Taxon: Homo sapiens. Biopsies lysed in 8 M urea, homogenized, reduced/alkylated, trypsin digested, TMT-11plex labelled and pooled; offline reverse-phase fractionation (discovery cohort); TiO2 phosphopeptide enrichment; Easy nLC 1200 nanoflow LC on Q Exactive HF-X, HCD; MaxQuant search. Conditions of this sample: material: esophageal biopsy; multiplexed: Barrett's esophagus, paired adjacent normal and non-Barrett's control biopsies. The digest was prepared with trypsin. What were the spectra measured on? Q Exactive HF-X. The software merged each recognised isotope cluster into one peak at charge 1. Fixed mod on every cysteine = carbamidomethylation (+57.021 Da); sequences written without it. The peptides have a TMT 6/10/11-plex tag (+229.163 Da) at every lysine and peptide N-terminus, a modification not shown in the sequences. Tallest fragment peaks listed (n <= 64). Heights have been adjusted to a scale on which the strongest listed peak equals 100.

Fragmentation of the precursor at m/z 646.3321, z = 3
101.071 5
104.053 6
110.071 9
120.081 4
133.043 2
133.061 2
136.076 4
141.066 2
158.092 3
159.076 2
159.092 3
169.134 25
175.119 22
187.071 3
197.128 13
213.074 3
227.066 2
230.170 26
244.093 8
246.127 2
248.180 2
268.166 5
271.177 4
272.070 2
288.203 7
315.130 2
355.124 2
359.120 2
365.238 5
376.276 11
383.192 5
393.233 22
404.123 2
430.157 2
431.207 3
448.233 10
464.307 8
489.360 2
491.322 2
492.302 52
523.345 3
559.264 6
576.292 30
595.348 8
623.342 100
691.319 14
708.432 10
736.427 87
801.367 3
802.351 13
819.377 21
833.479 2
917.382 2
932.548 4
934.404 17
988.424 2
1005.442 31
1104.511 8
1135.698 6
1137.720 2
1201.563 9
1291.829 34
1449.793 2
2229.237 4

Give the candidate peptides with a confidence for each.
1) YVMLPVADQDQCIR [0.99]

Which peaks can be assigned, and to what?
immonium Q at 101.07, immonium M at 104.05, immonium C(cam) at 133.04, immonium Y at 136.08, y1-NH3 at 158.09, int. AD-CO at 159.08, int. PV-CO at 169.13, y1 at 175.12, int. AD at 187.07, int. PV at 197.13, tag ion at 230.17, int. DQ at 244.09, int. PVA at 268.17, y2-NH3 at 271.18, y2 at 288.20, int. ADQ at 315.13, int. DQD at 359.12, a1 at 365.24, int. PVAD at 383.19, b1 at 393.23, int. DQC at 404.12, int. ADQD at 430.16, y3-NH3 at 431.21, y3 at 448.23, a2 at 464.31, b2 at 492.30, y4-NH3 at 559.26, y4 at 576.29, a3 at 595.35, b3 at 623.34, y5 at 691.32, a4 at 708.43, b4 at 736.43, y6-H2O at 801.37, y6-NH3 at 802.35, y6 at 819.38, b5 at 833.48, y7-NH3 at 917.38, b6 at 932.55, y7 at 934.40, y8-NH3 at 988.42, y8 at 1005.44, y9 at 1104.51, y10 at 1201.56

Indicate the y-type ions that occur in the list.
y1, y2, y3, y4, y5, y6, y7, y8, y9 and y10.

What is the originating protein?
Haptoglobin (HP, P00738), residues 298 to 311.